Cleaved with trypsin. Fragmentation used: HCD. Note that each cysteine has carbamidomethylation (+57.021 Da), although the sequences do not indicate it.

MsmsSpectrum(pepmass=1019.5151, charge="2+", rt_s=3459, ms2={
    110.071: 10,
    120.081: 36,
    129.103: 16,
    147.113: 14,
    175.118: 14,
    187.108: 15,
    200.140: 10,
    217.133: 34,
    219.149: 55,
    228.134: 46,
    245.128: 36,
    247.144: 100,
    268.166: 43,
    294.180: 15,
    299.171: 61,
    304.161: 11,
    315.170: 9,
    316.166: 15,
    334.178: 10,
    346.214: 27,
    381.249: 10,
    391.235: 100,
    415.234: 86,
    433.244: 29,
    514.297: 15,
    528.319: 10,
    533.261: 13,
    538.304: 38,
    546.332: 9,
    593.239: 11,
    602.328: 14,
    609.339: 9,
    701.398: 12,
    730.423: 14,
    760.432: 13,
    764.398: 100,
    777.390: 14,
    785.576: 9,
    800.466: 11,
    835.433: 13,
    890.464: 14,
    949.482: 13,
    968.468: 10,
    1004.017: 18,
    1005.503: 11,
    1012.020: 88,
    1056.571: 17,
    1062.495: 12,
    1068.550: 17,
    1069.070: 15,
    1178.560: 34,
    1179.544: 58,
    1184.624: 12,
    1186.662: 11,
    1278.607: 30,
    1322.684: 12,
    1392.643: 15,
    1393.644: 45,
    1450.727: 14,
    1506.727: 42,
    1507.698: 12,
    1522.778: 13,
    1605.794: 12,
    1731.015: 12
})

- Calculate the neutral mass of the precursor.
  By the relation M = (m/z − 1.00728) × 2, M is 2037.016 Da.

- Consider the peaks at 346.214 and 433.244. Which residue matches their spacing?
  It works out to 87.030, which fits serine (S) (residue mass 87.032).

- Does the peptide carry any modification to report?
  Yes. Present: deamidation on N9.

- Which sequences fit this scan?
  VFVSVLDVN(+0.98)DNAPEFPFK
Estimated confidence: 95%
Other contenders: n/a

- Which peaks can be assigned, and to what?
  m/z 147.113: y1+
m/z 294.180: y2+
m/z 391.235: y3+
m/z 538.304: y4+
m/z 764.398: y6+
m/z 835.433: y7+
m/z 949.482: y8+
m/z 1179.544: y10+
m/z 1278.607: y11+
m/z 1393.644: y12+
m/z 1506.727: y13+
m/z 1605.794: y14+
m/z 247.144: b2+
m/z 346.214: b3+
m/z 433.244: b4+
m/z 760.432: b7+
m/z 129.103: y1-H2O+
m/z 415.234: b4-H2O+
m/z 514.297: b5-H2O+
m/z 219.149: a2+
m/z 187.108: int VS
m/z 217.133: int FP-CO
m/z 245.128: int FP
m/z 316.166: int FVS-H2O
m/z 334.178: int FVS
m/z 120.081: F immonium

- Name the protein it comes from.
  Cadherin-related family member 5 (CDHR5, Q9HBB8), residues 110 to 127.